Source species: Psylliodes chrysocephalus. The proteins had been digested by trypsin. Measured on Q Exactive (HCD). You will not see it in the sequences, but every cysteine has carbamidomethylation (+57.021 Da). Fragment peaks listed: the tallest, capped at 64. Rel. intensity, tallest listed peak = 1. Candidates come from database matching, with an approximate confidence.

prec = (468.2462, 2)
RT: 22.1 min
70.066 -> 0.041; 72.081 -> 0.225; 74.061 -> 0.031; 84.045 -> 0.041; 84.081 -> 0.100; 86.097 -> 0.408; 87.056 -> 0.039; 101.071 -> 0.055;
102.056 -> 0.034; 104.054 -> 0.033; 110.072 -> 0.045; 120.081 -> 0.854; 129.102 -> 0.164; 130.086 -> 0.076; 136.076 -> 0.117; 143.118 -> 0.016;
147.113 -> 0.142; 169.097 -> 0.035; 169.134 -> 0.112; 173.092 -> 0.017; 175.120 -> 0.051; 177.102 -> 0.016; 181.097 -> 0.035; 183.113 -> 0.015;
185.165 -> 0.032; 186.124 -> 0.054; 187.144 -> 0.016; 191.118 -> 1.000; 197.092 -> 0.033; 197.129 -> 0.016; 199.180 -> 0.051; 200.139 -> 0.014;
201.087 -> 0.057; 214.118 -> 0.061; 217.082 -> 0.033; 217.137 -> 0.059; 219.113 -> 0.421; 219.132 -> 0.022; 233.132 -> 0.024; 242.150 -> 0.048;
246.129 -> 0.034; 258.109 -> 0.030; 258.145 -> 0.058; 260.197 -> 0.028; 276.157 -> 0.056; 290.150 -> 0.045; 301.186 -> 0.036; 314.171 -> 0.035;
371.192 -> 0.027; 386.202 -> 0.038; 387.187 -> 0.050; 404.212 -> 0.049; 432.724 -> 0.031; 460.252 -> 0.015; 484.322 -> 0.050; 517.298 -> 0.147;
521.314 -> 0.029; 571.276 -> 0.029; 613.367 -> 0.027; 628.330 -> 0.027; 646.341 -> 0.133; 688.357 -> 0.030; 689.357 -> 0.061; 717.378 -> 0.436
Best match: AFAELQEK
Chance of being right: 0.99
Modified residues: none | Bond coverage: 7 of 7 | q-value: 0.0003 | Taxon: Psylliodes chrysocephalus | Measured neutral mass: 934.478 Da
Assignments:
70.066 -> 0.041 [unknown]; 72.081 -> 0.225 [unknown]; 74.061 -> 0.031 [unknown]; 84.045 -> 0.041 [E-H2O immonium]; 84.081 -> 0.100 [K-NH3 immonium]; 86.097 -> 0.408 [L/I immonium]; 87.056 -> 0.039 [unknown]; 101.071 -> 0.055 [Q immonium];
102.056 -> 0.034 [E immonium]; 104.054 -> 0.033 [unknown]; 110.072 -> 0.045 [unknown]; 120.081 -> 0.854 [F immonium]; 129.102 -> 0.164 [y1-H2O+]; 130.086 -> 0.076 [y1-NH3+]; 136.076 -> 0.117 [unknown]; 143.118 -> 0.016 [unknown];
147.113 -> 0.142 [y1+]; 169.097 -> 0.035 [unknown]; 169.134 -> 0.112 [unknown]; 173.092 -> 0.017 [internal AE-CO]; 175.120 -> 0.051 [unknown]; 177.102 -> 0.016 [unknown]; 181.097 -> 0.035 [unknown]; 183.113 -> 0.015 [unknown];
185.165 -> 0.032 [unknown]; 186.124 -> 0.054 [unknown]; 187.144 -> 0.016 [unknown]; 191.118 -> 1.000 [a2+]; 197.092 -> 0.033 [unknown]; 197.129 -> 0.016 [unknown]; 199.180 -> 0.051 [unknown]; 200.139 -> 0.014 [unknown];
201.087 -> 0.057 [internal AE]; 214.118 -> 0.061 [unknown]; 217.082 -> 0.033 [unknown]; 217.137 -> 0.059 [unknown]; 219.113 -> 0.421 [b2+]; 219.132 -> 0.022 [unknown]; 233.132 -> 0.024 [unknown]; 242.150 -> 0.048 [internal LQ];
246.129 -> 0.034 [unknown]; 258.109 -> 0.030 [internal QE]; 258.145 -> 0.058 [y2-H2O+]; 260.197 -> 0.028 [unknown]; 276.157 -> 0.056 [y2+]; 290.150 -> 0.045 [b3+]; 301.186 -> 0.036 [unknown]; 314.171 -> 0.035 [internal AEL];
371.192 -> 0.027 [internal ELQ]; 386.202 -> 0.038 [y3-H2O+]; 387.187 -> 0.050 [y3-NH3+]; 404.212 -> 0.049 [y3+]; 432.724 -> 0.031 [y7++]; 460.252 -> 0.015 [unknown]; 484.322 -> 0.050 [unknown]; 517.298 -> 0.147 [y4+];
521.314 -> 0.029 [unknown]; 571.276 -> 0.029 [unknown]; 613.367 -> 0.027 [unknown]; 628.330 -> 0.027 [y5-H2O+]; 646.341 -> 0.133 [y5+]; 688.357 -> 0.030 [unknown]; 689.357 -> 0.061 [unknown]; 717.378 -> 0.436 [y6+]